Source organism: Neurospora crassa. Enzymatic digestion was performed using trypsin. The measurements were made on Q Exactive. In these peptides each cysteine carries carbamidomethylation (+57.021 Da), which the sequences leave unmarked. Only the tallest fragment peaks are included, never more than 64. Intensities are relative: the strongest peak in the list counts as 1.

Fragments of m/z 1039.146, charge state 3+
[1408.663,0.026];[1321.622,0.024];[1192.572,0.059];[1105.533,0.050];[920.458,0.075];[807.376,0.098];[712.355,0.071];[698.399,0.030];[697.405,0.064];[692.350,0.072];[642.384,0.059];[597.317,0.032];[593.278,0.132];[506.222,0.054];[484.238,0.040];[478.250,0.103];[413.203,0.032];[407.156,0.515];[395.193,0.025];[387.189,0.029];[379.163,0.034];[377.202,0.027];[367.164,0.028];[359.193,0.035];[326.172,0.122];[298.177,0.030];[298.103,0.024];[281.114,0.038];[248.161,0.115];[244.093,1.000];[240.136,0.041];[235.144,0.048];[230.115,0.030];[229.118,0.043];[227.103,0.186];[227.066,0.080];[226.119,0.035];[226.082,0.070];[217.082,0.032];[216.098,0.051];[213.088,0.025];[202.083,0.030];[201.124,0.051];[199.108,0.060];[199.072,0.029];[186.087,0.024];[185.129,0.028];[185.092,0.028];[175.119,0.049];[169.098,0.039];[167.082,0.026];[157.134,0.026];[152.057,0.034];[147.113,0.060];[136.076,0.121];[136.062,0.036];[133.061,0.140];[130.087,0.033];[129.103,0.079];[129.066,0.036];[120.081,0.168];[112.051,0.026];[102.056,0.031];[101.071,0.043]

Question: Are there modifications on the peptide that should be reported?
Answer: No modifications to list.

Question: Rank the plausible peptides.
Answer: DQYVPEVSALDFTQNSESGQLDVDTETK [0.99]

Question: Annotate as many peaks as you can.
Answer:
b2 244.093
b3 407.156
int. PE 227.103
F immonium 120.081
y5 593.278
int. VPE 326.172
Y immonium 136.076
y2 248.161
y4 478.250
y7 807.376
b2-NH3 227.066
y1-H2O 129.103
y8 920.458
y6 692.350
b2-H2O 226.082
int. PE-CO 199.108
y1 147.113
y11 1192.572
b4 506.222
int. EV-CO 201.124
a2 216.098
y10 1105.533
Q immonium 101.071
int. EV 229.118
int. PEVSA 484.238
y3-H2O 359.193
a3 379.163
y1-NH3 130.087
int. PEVS 413.203
int. SE 217.082
E immonium 102.056
int. NS 202.083
int. TQ 230.115
int. SE-H2O 199.072
int. EVSA 387.189
int. AL 185.129
y3 377.202
y13 1408.663
int. AL-CO 157.134
int. GQ 186.087
y12 1321.622

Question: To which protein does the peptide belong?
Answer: Small ribosomal subunit protein eS17 (rps-17, P27770), residues 82 to 109.